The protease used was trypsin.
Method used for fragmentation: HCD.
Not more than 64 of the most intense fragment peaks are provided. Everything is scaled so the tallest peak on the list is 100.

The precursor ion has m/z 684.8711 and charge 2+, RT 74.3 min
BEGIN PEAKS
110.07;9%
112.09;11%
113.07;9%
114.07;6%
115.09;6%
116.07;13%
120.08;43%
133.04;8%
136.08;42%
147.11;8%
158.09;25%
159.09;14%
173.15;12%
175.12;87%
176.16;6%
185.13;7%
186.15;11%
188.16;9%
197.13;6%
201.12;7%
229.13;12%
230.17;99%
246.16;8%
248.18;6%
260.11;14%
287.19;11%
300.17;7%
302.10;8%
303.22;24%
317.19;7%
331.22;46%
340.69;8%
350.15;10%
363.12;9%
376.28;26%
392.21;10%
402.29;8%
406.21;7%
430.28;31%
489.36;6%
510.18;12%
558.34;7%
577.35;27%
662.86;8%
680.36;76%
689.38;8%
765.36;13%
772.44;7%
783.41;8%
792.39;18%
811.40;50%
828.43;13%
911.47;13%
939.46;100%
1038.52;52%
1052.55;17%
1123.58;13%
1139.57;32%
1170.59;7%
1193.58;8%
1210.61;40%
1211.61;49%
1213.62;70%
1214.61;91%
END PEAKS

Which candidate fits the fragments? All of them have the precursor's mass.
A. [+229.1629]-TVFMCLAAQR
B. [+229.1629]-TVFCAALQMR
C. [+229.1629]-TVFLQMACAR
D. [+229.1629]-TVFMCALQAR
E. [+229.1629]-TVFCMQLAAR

Result: E, [+229.1629]-TVFCMQLAAR. Per candidate, the matched b and y ions number 9 for A, 9 for B, 9 for C, 11 for D and 15 for E.

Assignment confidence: confident
Identified fragments: imm. R-NH3 = 112.09, imm. F = 120.08, y1-NH3 = 158.09, y1 = 175.12, int LA = 185.13, y2-NH3 = 229.13, intact tag = 230.17, y2 = 246.16, int MQ = 260.11, y3-NH3 = 300.17, a1 = 303.22, y3 = 317.19, b1 = 331.22, int VFC = 350.15, int CMQ = 363.12, a2 = 402.29, b2 = 430.28, int FCMQ = 510.18, y5 = 558.34, b3 = 577.35, b4 = 680.36, y6 = 689.38, a5 = 783.41, y7 = 792.39, b5 = 811.40, a6 = 911.47, b6 = 939.46, y9 = 1038.52, b7 = 1052.55, b8 = 1123.58